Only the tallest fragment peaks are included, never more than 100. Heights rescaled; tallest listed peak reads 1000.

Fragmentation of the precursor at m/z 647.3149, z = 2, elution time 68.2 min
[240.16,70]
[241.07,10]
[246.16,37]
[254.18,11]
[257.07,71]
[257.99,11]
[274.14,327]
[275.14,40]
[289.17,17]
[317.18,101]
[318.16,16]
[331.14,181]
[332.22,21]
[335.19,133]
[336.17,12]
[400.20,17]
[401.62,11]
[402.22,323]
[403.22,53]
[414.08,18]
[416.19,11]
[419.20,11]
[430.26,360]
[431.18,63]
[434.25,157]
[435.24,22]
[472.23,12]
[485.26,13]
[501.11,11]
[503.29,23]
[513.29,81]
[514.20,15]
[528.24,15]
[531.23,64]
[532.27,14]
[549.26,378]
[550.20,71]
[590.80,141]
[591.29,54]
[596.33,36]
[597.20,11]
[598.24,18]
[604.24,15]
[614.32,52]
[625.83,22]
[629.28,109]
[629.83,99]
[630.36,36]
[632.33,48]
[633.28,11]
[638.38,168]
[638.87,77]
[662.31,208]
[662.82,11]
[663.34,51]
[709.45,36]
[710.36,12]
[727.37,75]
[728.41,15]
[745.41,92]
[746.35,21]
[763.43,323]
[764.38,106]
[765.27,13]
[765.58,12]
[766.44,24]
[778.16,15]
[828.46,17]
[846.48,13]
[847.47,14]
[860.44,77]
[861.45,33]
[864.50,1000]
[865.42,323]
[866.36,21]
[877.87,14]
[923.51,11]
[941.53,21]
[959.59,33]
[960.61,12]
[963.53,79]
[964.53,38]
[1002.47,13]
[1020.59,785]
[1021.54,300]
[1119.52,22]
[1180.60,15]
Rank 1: LC[Carbamidomethyl]GVTTLDVC[Carbamidomethyl]R
Certainty: confident, 99%
Other candidates: none found
Modifications: carbamidomethylation on C2 and carbamidomethylation on C10; Chemical formula: C52H92N16O18S2; Calculated monoisotopic mass: 1292.6217 Da; Intensity explained: 83%; Cleavages seen: 10 of 10; Neutral mass: 1292.615 Da; Order not shown by the fragments: none
Annotation: y7 at 864.50, y9 at 1020.59, y4 at 549.26, b4 at 430.26, b2 at 274.14, y7 isotope at 865.42, y6 at 763.43, a4 at 402.22, y9 isotope at 1021.54, y5 at 662.31, b3 at 331.14, parent-H2O²⁺ at 638.38, y3 at 434.25, y10²⁺ at 590.80, y2 at 335.19, y6 isotope at 764.38, y2-H2O at 317.18, b7 at 745.41, b5-H2O at 513.29, y8 at 963.53, b8 at 860.44, b7-H2O at 727.37, y4 isotope at 550.20, b4 isotope at 431.18, b6-H2O at 614.32, b6 at 632.33, y8 isotope at 964.53, a2 at 246.16, b8 isotope at 861.45, b9 at 959.59, a5 at 503.29, y3 isotope at 435.24, b10 at 1119.52, b9-H2O at 941.53, b7-H2O isotope at 728.41, b5-H2O isotope at 514.20, b9 isotope at 960.61, b6 isotope at 633.28

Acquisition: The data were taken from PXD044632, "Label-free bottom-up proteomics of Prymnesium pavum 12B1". The sample under study is from Prymnesium parvum. Conditions of this sample: strain: 12B1; material: lyophilized cell pellet; extract: tryptic peptides (urea/SDS lysate). Proteins were cut into peptides with trypsin. Instrument and fragmentation method: Orbitrap Fusion, CID. Expect fragment mass errors of up to 0.5 m/z.